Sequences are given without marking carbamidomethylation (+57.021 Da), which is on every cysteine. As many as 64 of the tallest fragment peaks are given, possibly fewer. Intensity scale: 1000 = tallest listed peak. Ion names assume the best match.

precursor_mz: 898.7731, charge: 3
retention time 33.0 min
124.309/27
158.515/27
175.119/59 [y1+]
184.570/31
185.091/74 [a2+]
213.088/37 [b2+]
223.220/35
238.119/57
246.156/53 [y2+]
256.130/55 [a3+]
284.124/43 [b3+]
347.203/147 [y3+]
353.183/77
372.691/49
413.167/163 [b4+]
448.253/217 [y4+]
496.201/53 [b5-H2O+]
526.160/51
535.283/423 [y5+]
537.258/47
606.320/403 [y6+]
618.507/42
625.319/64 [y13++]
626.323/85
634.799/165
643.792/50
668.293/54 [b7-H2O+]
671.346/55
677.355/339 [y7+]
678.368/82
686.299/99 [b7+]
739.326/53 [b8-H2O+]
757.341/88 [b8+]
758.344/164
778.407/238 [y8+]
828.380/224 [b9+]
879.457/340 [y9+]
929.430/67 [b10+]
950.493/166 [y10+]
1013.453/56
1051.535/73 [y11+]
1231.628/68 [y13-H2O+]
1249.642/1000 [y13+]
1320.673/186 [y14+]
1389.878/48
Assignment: PDAETTAAATTATTAAPTTATTAASTTAR
Match probability: 98%
Modified residues: none
Calculated mass: 2693.2992 Da
From protein: Mucin-like protein 1 (MUCL1, Q96DR8)
Protein positions: 42-70
Precursor neutral mass: 2693.297 Da
Stretches of unproven order: P1-D2, T5-A7, T11-A15, P17-T18

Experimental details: The sample was prepared from Homo sapiens. Fragmentation | HCD.